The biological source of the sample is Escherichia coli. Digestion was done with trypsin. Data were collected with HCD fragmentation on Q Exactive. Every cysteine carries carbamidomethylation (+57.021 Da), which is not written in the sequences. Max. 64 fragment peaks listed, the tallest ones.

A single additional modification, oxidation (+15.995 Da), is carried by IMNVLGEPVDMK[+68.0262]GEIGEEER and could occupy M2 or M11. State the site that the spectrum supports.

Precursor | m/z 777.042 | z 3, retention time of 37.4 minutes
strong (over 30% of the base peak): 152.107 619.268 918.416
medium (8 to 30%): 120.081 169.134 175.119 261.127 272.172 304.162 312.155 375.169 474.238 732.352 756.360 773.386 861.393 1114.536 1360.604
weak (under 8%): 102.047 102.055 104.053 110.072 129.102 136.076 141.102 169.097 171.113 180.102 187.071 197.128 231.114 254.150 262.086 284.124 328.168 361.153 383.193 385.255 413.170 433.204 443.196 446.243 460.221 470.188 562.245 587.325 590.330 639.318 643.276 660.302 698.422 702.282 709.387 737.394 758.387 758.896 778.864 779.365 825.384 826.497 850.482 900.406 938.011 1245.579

The modification resides on M2; written in full, IM[+15.9949]NVLGEPVDMK[+68.0262]GEIGEEER. For b4 at 474.238, b7 at 773.386 and y11 at 1360.604, M2 gives a match and placement on M11 gives none.

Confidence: 99%
Annotated peaks: 102.055 E immonium; 104.053 M immonium; 171.113 internal LG; 175.119 y1; 187.071 internal GE; 197.128 b2-CH4SO; 254.150 internal K[+68.0262]G; 261.127 b2; 262.086 internal M[+15.9949]N; 284.124 internal GEP; 304.162 y2; 312.155 internal PVD; 328.168 internal MK[+68.0262]; 361.153 internal M[+15.9949]NV; 375.169 b3; 383.193 internal K[+68.0262]GE; 433.204 y3; 443.196 internal DMK[+68.0262]; 446.243 a4; 474.238 b4; 562.245 y4; 587.325 b5; 619.268 y5; 639.318 internal PVDMK[+68.0262]; 709.387 b7-CH4SO; 732.352 y6; 756.360 b7-NH3; 773.386 b7; 778.864 y13²⁺; 779.365 y13²⁺ M+1; 861.393 y7; 900.406 y8-H2O; 918.416 y8; 1114.536 y9; 1245.579 y10; 1360.604 y11